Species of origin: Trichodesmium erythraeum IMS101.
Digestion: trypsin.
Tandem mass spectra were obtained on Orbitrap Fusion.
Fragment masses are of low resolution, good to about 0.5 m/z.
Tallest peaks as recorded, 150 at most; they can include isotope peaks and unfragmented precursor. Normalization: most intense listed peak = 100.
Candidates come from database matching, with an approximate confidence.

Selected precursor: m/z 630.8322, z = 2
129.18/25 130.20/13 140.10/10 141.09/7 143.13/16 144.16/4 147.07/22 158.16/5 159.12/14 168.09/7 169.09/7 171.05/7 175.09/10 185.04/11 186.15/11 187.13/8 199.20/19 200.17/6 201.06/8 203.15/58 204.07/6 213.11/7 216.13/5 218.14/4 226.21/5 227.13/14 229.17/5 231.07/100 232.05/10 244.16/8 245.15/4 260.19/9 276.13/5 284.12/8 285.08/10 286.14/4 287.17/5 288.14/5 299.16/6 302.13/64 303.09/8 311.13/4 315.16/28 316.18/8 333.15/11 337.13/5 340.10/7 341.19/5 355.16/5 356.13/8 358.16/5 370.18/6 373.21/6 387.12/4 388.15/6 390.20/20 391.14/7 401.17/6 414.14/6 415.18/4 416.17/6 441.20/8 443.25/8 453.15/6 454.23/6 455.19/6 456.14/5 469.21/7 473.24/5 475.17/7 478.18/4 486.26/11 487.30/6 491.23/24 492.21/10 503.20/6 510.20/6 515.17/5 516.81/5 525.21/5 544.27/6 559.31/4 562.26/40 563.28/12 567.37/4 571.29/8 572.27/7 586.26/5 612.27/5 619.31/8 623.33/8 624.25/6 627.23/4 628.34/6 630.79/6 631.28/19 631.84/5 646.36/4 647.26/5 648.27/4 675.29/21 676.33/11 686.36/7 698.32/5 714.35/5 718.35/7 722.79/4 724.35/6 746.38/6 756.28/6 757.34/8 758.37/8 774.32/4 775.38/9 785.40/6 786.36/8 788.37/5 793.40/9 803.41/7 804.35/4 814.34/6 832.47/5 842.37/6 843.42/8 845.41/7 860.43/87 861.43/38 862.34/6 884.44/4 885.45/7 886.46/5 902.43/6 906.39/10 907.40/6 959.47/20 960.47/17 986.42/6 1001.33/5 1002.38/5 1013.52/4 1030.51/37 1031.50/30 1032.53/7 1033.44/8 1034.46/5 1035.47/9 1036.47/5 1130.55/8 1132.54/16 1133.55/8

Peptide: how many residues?
Length: 12 residues.

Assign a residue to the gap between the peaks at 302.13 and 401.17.
Between the peaks lies a gap of 99.04, matching valine (V), for which the residue mass is 99.07.

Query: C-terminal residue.
That is lysine (K).

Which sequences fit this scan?
TEAVGQIATGWK (99%)

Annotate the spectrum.
147.07 is y1, 333.15 is y2, 390.20 is y3, 491.23 is y4, 562.26 is y5, 675.29 is y6, 803.41 is y7, 860.43 is y8, 959.47 is y9, 1030.51 is y10, 231.07 is b2, 302.13 is b3, 401.17 is b4, 586.26 is b6, 315.16 is y2-18, 473.24 is y4-18, 544.27 is y5-18, 785.40 is y7-18, 786.36 is y7-17, 842.37 is y8-18, 1013.52 is y10-17, 213.11 is b2-18, 284.12 is b3-18, 203.15 is a2, 159.12 is imm. W, 391.14 is y3 13C, 492.21 is y4 13C, 563.28 is y5 13C, 676.33 is y6 13C, 804.35 is y7 13C, 861.43 is y8 13C, 1031.50 is y10 13C

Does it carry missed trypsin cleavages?
Zero.

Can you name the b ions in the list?
b2, b3, b4 and b6.

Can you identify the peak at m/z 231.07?
m/z 231.07: b2, the first 2 residues (TE), charge 1+.

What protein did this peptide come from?
Putative signal transduction protein with Nacht domain (Tery_2632, Q111J7), residues 1180 to 1191 (other genes whose proteins hold it: 2).